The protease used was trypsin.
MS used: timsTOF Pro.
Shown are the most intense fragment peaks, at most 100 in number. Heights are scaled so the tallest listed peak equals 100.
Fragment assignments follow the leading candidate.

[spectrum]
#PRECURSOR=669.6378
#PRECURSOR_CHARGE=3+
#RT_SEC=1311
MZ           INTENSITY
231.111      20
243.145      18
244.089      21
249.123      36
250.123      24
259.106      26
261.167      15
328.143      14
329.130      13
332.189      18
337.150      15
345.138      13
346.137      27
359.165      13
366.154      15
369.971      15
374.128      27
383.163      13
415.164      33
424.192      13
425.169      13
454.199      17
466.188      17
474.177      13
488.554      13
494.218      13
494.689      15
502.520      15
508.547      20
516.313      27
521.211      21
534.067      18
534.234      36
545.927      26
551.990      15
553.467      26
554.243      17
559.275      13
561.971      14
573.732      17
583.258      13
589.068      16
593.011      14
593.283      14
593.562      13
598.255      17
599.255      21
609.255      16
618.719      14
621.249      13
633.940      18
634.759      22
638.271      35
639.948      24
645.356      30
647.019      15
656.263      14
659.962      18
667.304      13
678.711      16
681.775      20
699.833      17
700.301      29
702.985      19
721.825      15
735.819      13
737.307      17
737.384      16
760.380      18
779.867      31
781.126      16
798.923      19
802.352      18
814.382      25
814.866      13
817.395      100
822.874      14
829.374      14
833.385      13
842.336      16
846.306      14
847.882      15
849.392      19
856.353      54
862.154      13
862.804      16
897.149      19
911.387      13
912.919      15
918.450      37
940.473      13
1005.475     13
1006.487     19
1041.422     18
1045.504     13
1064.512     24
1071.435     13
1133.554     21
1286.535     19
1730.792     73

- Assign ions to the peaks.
  332.19 -> y3 | 516.31 -> y5 | 645.36 -> y6 | 760.38 -> y7 | 817.40 -> y8 | 918.45 -> y9 | 1005.48 -> y10 | 1133.55 -> y12 | 699.83 -> y14^2+ | 1730.79 -> y18 | 609.26 -> b6 | 681.78 -> b14^2+ | 243.15 -> y2-18 | 259.11 -> b2-18 | 346.14 -> b3-18 | 856.35 -> b8-18 | 1071.44 -> b11-18 | 737.31 -> b15-18^2+ | 829.37 -> b17-18^2+ | 249.12 -> a2 | 424.19 -> internal-ASHQ

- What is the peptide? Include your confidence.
  EFSSASHQAGSTGDEALANK [99%]

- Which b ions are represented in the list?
  b6 and b14.

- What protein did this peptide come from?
  Transferrin receptor protein 1 (LOC113115164, A0A6P6QYJ6, Carassius auratus), residues 151 to 170; it is shared, with other genes numbering 21.

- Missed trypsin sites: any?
  The peptide contains none.

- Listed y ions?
  y3, y5, y6, y7, y8, y9, y10, y12, y14 and y18.